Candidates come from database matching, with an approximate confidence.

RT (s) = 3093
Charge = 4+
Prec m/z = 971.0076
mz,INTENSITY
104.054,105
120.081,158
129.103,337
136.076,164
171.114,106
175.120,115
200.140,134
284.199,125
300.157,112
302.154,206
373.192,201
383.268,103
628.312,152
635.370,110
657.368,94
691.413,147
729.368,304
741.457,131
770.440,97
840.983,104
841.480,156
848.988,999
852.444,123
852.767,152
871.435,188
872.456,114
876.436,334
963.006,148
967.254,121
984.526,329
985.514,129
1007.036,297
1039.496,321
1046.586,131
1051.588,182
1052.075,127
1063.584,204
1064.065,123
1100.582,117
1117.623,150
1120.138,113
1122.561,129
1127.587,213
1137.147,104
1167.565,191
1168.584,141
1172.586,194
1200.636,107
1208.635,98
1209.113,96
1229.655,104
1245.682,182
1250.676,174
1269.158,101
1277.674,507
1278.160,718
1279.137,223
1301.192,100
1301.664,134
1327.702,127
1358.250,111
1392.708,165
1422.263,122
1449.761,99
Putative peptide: GLMAKPSGEIIETPITSSFREGLSVLQYFTSTHGAR
Certainty: 0.90
Monoisotopic mass: 3879.9829 Da
Precursor mass error: +4.7 ppm
Matched intensity: 38%
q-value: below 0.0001
From protein: DNA-directed RNA polymerase subunit beta' (rpoC, Q727C6)
Location: 740-775
Organism: Nitratidesulfovibrio vulgaris
Measured neutral mass: 3880.001 Da
Assigned peaks: 104.054 (immonium M); 120.081 (immonium F); 136.076 (immonium Y); 171.114 (b2); 175.120 (y1); 300.157 (internal GEI); 302.154 (b3); 373.192 (b4); 628.312 (y6); 729.368 (y7); 871.435 (b9); 876.436 (y8); 984.526 (b10); 1039.496 (y9); 1127.587 (y31+++); 1167.565 (y10); 1172.586 (y21++); 1208.635 (b12-H2O); 1269.158 (y23-NH3++); 1277.674 (y23++); 1301.192 (b25++); 1327.702 (b13); 1392.708 (y25++)

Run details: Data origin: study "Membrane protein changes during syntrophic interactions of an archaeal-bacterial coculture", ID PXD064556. The study's record names Nitratidesulfovibrio vulgaris str. Hildenborough and Methanococcus maripaludis S2. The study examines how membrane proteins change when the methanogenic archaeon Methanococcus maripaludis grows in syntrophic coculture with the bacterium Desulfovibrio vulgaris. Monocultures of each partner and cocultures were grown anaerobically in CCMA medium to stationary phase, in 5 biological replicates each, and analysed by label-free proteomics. Conditions of this sample: material: whole cells; medium: CCMA medium, anaerobic, 37 °C; time: stationary phase. Digestion was done with trypsin. The spectra come from Orbitrap Exploris 480, and fragmentation was by HCD.